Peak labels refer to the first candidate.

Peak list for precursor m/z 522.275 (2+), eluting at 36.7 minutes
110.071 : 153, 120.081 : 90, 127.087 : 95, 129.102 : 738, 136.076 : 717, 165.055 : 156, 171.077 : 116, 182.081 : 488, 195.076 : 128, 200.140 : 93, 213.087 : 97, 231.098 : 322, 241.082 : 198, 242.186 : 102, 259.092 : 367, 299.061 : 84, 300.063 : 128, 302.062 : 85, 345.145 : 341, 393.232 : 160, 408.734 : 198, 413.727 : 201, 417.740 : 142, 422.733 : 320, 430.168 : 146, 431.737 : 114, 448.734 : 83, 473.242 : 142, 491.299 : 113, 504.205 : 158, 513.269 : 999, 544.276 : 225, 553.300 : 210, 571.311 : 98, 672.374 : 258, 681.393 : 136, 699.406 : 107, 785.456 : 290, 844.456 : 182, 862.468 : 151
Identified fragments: 182.081 is y_1 | 345.145 is y_2 | 473.242 is y_3 | 544.276 is y_4 | 672.374 is y_5 | 785.456 is y_6 | 393.232 is y_6^2 | 259.092 is b_2 | 571.311 is b_5 | 699.406 is b_6 | 862.468 is b_7 | 431.737 is b_7^2 | 241.082 is b_2-H2O | 553.300 is b_5-H2O | 681.393 is b_6-H2O | 844.456 is b_7-H2O | 422.733 is b_7-H2O^2 | 231.098 is a_2 | 513.269 is p-H2O^2 | 200.140 is internal KA | 242.186 is internal LK | 491.299 is internal KAKY | 136.076 is Imm-Y
Assignment: EELKAKYY
Estimated probability: 0.99
Molecular formula: C49H74N10O15 | From protein: Guanylate-binding protein 5 (GBP5, Q96PP8) | Protein positions: 439-446 | Protein's organism: Homo sapiens | Measured neutral mass: 1042.535 Da

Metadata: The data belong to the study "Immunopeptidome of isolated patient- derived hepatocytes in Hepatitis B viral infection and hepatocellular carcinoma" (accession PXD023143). Organism(s): Homo sapiens. Experimental condition: extract: HLA-I bound peptides (immunoprecipitation). Peptides analyzed as is, no protease digest. MS/MS on Orbitrap Fusion Lumos, fragmentation by HCD.